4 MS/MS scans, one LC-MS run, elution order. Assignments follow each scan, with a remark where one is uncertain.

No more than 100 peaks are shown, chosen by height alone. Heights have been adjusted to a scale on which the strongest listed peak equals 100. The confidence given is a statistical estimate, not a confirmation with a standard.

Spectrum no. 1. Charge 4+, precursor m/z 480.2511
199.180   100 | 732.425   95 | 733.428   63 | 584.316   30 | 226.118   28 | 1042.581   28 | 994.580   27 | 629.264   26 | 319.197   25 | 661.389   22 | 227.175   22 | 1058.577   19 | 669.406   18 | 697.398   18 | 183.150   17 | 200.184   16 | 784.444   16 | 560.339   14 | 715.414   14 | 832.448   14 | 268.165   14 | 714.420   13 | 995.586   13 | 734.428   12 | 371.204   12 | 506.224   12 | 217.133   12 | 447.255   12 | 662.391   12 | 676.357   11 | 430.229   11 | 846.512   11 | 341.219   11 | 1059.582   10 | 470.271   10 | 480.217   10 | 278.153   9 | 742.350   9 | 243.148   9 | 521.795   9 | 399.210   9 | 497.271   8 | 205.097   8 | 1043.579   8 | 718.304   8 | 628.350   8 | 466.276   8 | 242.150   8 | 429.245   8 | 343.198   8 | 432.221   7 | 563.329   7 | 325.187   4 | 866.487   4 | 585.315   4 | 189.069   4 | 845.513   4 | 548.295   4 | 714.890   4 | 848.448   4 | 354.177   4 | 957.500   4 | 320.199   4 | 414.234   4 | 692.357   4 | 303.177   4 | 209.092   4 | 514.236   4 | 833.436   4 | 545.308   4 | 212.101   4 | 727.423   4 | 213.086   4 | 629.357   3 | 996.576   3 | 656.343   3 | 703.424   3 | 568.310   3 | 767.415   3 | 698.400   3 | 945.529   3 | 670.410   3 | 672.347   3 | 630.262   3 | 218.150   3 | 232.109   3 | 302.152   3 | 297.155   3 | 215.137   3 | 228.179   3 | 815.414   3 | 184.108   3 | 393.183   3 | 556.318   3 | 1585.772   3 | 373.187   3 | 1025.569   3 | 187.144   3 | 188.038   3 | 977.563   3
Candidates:
- GM(+15.99)GPFGANKPIGVQMNRK (confidence 0.85)
- GMGPFGANKP(+15.99)IGVQMNRK (confidence 0.05)
The fragments leave the site open.
Precursor error: +2.1 ppm
Taxon: Leishmania mexicana
Stretches of unproven order: G1-K9, G12-V13, M15-K18
Annotation (best match):
548.295: y_4
676.357: y_5
832.448: y_7
278.153: y_7^3+
945.529: y_8
1042.581: y_9
521.795: y_9^2+
815.414: y_7-17
1025.569: y_9-17
1043.579: y_9 13C

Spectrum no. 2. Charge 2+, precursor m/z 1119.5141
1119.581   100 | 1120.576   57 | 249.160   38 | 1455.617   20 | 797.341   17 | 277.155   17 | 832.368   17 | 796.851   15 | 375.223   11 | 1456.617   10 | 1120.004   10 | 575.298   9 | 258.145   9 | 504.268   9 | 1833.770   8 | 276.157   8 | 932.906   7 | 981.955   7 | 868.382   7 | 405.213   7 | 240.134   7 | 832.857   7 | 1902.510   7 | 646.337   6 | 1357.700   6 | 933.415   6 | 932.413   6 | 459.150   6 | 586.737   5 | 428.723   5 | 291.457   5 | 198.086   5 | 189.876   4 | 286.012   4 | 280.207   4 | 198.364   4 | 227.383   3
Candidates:
- YLQSEMESMRAEHAAEVEK (confidence 0.90)
Precursor error: +2.0 ppm
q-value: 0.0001
Taxon: Leishmania mexicana
Stretches of unproven order: Y1-L2, S4-E12, E18-K19
Annotation:
276.157: y_2
375.223: y_3
504.268: y_4
575.298: y_5
646.337: y_6
277.155: b_2
405.213: b_3
1455.617: b_12
796.851: b_13^2+
832.368: b_14^2+
932.413: b_16^2+
981.955: b_17^2+
258.145: y_2-18
249.160: a_2
1456.617: b_12 13C

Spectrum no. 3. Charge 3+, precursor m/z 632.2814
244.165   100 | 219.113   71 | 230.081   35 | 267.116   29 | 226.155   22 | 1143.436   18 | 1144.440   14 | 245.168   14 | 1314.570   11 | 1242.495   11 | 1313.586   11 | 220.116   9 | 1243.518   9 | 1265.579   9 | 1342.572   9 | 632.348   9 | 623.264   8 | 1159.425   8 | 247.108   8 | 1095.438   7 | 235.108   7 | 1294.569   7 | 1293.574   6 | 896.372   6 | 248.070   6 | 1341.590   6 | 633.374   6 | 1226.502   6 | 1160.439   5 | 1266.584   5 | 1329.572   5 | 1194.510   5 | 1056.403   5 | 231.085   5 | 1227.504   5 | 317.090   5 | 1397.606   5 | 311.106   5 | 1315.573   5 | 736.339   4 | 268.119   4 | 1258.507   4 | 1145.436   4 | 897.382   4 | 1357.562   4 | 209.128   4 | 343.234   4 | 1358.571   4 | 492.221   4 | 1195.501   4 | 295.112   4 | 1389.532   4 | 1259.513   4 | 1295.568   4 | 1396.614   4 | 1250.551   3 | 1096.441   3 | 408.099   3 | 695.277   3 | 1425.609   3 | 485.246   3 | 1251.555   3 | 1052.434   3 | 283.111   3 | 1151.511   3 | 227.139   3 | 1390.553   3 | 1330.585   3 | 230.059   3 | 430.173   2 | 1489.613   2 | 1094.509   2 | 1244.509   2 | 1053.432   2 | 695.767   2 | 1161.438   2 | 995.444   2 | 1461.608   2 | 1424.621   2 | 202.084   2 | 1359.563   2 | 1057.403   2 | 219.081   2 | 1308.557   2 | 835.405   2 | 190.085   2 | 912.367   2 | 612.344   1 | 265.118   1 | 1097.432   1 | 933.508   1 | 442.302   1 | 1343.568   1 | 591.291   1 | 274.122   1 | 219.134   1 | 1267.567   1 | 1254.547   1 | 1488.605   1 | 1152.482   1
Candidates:
- YMSC(+57.02)C(+57.02)LM(+15.99)YRGDVVPK (confidence 0.55)
- YM(+15.99)SC(+57.02)C(+57.02)LMYRGDVVPK (confidence 0.35)
The fragments leave the site open.
Annotation (best match):
244.165: y_2
343.234: y_3
442.302: y_4
933.508: y_8
295.112: b_2
226.155: y_2-18
227.139: y_2-17
1389.532: b_11-64
1488.605: b_12-64
267.116: a_2
408.099: internal SC(+57.02)C(+57.02)
492.221: internal YRGD
245.168: y_2 13C
268.119: a_2 13C
1489.613: b_12-64 13C

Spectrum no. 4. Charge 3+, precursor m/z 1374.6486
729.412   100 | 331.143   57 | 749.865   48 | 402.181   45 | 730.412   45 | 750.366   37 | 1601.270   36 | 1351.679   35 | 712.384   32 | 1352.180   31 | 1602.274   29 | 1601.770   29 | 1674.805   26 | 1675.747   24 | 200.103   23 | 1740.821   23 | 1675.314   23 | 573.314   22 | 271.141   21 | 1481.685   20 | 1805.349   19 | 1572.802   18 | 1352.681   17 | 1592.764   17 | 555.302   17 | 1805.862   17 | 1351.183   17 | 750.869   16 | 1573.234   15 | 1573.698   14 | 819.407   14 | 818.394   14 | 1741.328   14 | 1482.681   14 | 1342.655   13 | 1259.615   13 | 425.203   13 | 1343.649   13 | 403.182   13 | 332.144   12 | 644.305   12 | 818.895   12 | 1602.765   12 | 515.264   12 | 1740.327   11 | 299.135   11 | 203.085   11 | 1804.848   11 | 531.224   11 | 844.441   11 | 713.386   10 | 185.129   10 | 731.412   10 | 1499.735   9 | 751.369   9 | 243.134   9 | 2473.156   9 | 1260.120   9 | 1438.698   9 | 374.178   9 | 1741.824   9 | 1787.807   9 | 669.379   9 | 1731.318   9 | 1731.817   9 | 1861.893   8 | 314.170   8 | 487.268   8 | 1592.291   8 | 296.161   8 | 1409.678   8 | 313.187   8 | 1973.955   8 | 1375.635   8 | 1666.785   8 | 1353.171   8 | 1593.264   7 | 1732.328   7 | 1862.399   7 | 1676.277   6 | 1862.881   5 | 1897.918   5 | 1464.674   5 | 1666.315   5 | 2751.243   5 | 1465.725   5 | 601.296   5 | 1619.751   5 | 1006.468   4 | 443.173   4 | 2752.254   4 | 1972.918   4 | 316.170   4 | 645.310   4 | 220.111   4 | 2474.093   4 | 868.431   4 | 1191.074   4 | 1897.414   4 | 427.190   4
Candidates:
- MAQALEMFGPTEDALHQAGIEFVHPAEEVEDGNLNRR (confidence 0.90)
Precursor error: -3.2 ppm
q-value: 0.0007
Stretches of unproven order: M1-A2, M7-D13, A14-V23, P25-E27, E28-E30, G32-R37
Annotation:
729.412: y_6
844.441: y_7
601.296: y_10^2+
749.865: y_13^2+
818.394: y_14^2+
1351.183: y_24^2+
203.085: b_2
331.143: b_3
402.181: b_4
515.264: b_5
644.305: b_6
712.384: y_6-17
1481.685: y_13-17
1342.655: y_24-17^2+
1731.318: y_31-17^2+
487.268: a_5
185.129: internal AL
200.103: internal AQ
243.134: internal LE
271.141: internal AQA
296.161: internal ALE-18
313.187: internal QAL
314.170: internal ALE
332.144: b_3 13C
403.182: b_4 13C
645.310: b_6 13C
713.386: y_6-17 13C
730.412: y_6 13C
731.412: y_6 13C2
750.366: y_13^2+ 13C
750.869: y_13^2+ 13C2
751.369: y_13^2+ 13C3
818.895: y_14^2+ 13C
1351.679: y_24^2+ 13C
1352.180: y_24^2+ 13C2
1352.681: y_24^2+ 13C3
1482.681: y_13-17 13C
1731.817: y_31-17^2+ 13C
1732.328: y_31-17^2+ 13C2

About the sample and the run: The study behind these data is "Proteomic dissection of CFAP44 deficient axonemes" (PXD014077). Material from Leishmania mexicana MHOM/GT/2001/U1103 was analysed. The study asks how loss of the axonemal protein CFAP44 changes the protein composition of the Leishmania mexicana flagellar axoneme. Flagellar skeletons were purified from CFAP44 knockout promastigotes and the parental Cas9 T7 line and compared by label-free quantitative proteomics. Sample details: strain: MHOM/GT/2001/U1103 Cas9 T7; material: flagellar skeletons (axonemes) of promastigotes; genotype: parental (Cas9 T7); extract: detergent- and salt-insoluble flagellar skeleton fraction. The protease used was trypsin. Fragmentation by HCD; spectra measured on Q Exactive.